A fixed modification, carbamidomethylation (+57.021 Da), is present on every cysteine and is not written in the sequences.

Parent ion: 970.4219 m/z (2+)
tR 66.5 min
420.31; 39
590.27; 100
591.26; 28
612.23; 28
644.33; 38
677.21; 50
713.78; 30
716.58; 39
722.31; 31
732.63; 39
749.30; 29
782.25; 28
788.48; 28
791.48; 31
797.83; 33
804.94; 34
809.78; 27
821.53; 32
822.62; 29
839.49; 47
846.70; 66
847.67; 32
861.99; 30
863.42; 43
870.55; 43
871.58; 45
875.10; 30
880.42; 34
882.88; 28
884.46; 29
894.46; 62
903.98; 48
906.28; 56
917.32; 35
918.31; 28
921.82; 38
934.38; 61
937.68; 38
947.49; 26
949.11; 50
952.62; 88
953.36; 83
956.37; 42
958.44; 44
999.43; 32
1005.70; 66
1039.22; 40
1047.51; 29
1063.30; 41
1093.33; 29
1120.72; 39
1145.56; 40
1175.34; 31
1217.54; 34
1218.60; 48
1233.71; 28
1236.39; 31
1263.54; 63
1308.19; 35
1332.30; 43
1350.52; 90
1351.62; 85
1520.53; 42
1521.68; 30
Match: unknown
Measured neutral mass: 1938.829 Da

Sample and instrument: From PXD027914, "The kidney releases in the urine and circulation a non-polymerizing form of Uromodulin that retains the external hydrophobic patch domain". The biological source of the sample is Homo sapiens. Experimental condition: method: Orbitrap Fusion Lumos, chymotrypsin digest, CID. Peptides were generated by digestion with chymotrypsin. These are CID spectra. Fragments were measured at unit resolution, so match them within 0.5 m/z.